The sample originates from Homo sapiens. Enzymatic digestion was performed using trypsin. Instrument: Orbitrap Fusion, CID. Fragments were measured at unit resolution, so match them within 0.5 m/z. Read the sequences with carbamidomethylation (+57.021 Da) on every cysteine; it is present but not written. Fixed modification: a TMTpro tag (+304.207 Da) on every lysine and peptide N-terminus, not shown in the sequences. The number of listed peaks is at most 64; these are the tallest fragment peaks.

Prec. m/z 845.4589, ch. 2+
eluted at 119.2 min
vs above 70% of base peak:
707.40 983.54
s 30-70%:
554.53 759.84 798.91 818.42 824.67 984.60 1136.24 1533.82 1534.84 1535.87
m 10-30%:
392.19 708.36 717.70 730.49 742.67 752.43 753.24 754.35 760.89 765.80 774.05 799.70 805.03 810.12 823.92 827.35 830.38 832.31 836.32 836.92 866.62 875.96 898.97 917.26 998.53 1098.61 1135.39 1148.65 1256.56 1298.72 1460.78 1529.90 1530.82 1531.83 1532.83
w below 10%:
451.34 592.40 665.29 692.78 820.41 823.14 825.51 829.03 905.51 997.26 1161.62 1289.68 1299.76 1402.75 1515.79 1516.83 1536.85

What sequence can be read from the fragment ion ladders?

Given a precursor m/z of 845.4589 and a charge of 2+, the neutral mass equals 1688.903 Da.

With water plus a proton (19.018) as the starting point, the y ladder from the C-terminus reads:
y(n) 820.41: +801.39 = residues not identified by this step
y(n) 983.54: +163.13 = Y
y(n) 1098.61: +115.07 = D
y(n) 1298.72: +200.11 = a gap, perhaps A + E, or L/I + S, or T + V
The gap from the last y ion to the whole peptide (MH+) is 391.19, which corresponds to S with the terminal +304.21

b series, N-terminal end first, starting from the mass of a proton (1.007):
b1 392.19: +391.18 = S with the terminal +304.21
b3 592.40: +200.21 = a gap, perhaps A + E, or L/I + S, or T + V
b4 707.40: +115.00 = D
b6 998.53: +291.13 = a gap, perhaps C(+57.02) + M, or Q + Y
b7 1161.62: +163.09 = Y
b8 1289.68: +128.06 = Q
b9 1402.75: +113.07 = L/I
b10 1515.79: +113.04 = L/I
What is left from the last b ion to MH+ less water: 156.11 = R

Between the cleavages of b 998.53 and y 820.41, by the precursor mass: 128.02 = Q

That gives S(200.21 Da)DYQYQLLR; these steps do not settle the rest. L stands for leucine or isoleucine, which have the same mass.

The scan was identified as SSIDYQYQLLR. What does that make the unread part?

200.21 = SI (calculated 200.116)
Whole peptide: calculated 1688.906 Da, measured 1688.903.

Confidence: 99%
Annotation: b(1) at 392.19, a(2) at 451.34, b(3) at 592.40, b(4) at 707.40, b(4) M+1 at 708.36, y(6) at 820.41, prec-H2O++ at 836.32, y(7) at 983.54, y(7) M+1 at 984.60, b(6) at 998.53, y(8) at 1098.61, b(7) at 1161.62, b(8) at 1289.68, y(10) at 1298.72, y(10) M+1 at 1299.76, b(9) at 1402.75, b(10) at 1515.79, b(10) M+1 at 1516.83